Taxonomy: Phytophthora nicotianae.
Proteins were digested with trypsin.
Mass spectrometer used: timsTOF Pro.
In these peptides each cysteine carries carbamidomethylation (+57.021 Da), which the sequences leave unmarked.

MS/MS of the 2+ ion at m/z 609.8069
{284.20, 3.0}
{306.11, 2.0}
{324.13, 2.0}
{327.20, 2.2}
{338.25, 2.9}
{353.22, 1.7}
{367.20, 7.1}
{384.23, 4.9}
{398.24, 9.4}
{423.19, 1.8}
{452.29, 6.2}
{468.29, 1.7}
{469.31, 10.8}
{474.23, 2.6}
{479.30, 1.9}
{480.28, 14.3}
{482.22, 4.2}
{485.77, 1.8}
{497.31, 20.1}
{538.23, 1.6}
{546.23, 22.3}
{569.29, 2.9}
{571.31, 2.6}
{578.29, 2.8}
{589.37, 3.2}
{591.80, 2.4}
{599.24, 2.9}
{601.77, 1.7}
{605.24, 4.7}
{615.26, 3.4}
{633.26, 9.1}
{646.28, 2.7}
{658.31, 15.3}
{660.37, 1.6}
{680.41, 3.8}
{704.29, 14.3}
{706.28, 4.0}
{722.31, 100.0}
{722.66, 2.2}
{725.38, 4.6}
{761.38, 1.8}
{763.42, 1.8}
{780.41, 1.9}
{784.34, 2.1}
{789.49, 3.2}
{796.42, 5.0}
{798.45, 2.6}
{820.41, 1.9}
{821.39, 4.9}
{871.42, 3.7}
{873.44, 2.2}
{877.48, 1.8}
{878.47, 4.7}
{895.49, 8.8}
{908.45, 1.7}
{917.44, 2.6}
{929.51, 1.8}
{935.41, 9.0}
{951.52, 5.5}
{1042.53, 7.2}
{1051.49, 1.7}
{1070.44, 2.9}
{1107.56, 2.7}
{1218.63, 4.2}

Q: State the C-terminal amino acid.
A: Alanine [A].

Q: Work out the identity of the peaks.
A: 423.19: y4, 538.23: y5 +D, 722.31: y7 +PS, 935.41: y9 +NV, 284.20: b3 +GLL, 398.24: b4 +N, 497.31: b5 +V, 796.42: b8 +PSD, 895.49: b9 +V, 1042.53: b10 +M(ox), 474.23: y5-CH4SO, 658.31: y7-CH4SO, 704.29: y7-H2O, 871.42: y9-CH4SO, 479.30: b5-H2O, 480.28: b5-NH3, 877.48: b9-H2O, 878.47: b9-NH3, 469.31: a5, 327.20: internal LNV, 546.23: internal PSDVM(ox), 633.26: internal PSDVM(ox)S

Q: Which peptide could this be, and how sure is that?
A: GLLNVPSDVM(ox)SA - confident

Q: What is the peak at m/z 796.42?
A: m/z 796.42: b8, the first 8 residues (GLLNVPSD), charge 1+.

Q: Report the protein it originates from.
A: H(+)-exporting diphosphatase (AM588_10003207, A0A0W8D627), residues 743 to 754 (other genes whose proteins hold it: 3).

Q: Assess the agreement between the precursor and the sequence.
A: The deviation from the calculated m/z of 609.8054 is +2.5 ppm.

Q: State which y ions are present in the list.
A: y4, y5, y7 and y9.